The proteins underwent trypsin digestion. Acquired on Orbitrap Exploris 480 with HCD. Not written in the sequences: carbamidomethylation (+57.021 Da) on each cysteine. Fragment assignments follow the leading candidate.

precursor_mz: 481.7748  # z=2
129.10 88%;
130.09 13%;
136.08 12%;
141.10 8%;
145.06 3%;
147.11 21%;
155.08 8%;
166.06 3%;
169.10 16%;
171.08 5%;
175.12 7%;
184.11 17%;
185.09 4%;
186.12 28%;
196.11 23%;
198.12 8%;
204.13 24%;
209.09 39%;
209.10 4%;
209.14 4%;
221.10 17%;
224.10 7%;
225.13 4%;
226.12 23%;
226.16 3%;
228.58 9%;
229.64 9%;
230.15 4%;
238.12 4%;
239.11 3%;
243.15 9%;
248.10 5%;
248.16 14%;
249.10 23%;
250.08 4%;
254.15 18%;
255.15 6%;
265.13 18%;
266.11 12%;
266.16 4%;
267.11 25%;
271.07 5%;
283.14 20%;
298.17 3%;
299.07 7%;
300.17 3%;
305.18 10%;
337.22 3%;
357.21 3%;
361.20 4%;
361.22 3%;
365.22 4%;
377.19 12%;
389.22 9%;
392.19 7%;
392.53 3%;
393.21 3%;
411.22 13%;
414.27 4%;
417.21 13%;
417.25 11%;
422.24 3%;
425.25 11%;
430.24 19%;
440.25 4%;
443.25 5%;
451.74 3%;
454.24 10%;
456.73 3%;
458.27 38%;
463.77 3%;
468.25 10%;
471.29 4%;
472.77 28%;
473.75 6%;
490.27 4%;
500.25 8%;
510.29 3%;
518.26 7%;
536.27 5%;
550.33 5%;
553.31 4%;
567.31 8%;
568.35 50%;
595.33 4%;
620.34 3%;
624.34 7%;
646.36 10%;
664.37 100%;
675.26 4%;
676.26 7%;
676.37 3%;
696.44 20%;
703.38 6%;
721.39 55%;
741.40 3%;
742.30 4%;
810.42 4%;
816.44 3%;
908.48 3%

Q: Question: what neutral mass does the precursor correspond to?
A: The value is 961.535 Da, the product of (m/z − 1.00728) and 2.

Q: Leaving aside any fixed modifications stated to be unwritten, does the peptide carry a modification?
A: None to report.

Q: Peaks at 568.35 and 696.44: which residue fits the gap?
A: Measured gap 128.09 versus residue mass 128.09: a match to lysine (K).

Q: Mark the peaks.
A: 129.10 = y1-H2O; 130.09 = y1-NH3; 147.11 = y1; 186.12 = y2-H2O; 204.13 = y2; 238.12 = b4-NH3²⁺; 239.11 = a2; 249.10 = b2-H2O; 267.11 = b2; 365.22 = int(PGPI); 377.19 = b3-H2O; 414.27 = y4; 417.25 = y8²⁺; 422.24 = int(PGPIG); 471.29 = y5; 472.77 = precursor-H2O²⁺; 568.35 = y6; 696.44 = y7; 741.40 = b7-H2O; 816.44 = b8

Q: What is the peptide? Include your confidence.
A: {"EHKPGPIGK": "99%"}

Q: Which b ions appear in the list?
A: b2 and b8.